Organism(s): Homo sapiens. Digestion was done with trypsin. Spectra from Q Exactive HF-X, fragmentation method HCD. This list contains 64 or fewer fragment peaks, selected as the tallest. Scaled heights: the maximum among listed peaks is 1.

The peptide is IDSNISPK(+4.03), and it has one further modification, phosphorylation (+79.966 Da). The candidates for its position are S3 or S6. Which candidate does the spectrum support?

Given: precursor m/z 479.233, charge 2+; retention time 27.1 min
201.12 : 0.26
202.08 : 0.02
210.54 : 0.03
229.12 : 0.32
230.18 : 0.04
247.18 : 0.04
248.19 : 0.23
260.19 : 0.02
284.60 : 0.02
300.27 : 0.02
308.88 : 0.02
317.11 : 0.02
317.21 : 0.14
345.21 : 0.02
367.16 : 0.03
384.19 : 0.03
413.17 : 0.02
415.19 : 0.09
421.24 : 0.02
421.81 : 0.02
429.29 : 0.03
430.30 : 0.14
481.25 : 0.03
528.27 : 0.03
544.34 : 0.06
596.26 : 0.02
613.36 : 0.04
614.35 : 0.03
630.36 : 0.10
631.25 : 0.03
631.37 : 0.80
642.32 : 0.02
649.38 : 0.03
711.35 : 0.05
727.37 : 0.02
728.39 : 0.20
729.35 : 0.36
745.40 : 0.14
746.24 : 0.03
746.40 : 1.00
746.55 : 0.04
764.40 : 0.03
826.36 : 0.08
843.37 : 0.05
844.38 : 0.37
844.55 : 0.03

The modification sits at S6, so the peptide is IDSNIS(+79.97)PK(+4.03). The observation of y3 at 415.19, y4 at 528.27 and y5 at 642.32 is consistent with S6 and inconsistent with S3.

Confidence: 99%
What each peak is: 201.12 (a2), 202.08 (internal SN), 229.12 (b2), 230.18 (y2-H2O), 248.19 (y2), 317.11 (internal DSN), 317.21 (y3-H3PO4), 413.17 (b4-NH3), 415.19 (y3), 430.30 (y4-H3PO4), 528.27 (y4), 544.34 (y5-H3PO4), 631.37 (y6-H3PO4), 642.32 (y5), 729.35 (y6), 746.40 (y7-H3PO4), 826.36 (y7-H2O), 844.38 (y7)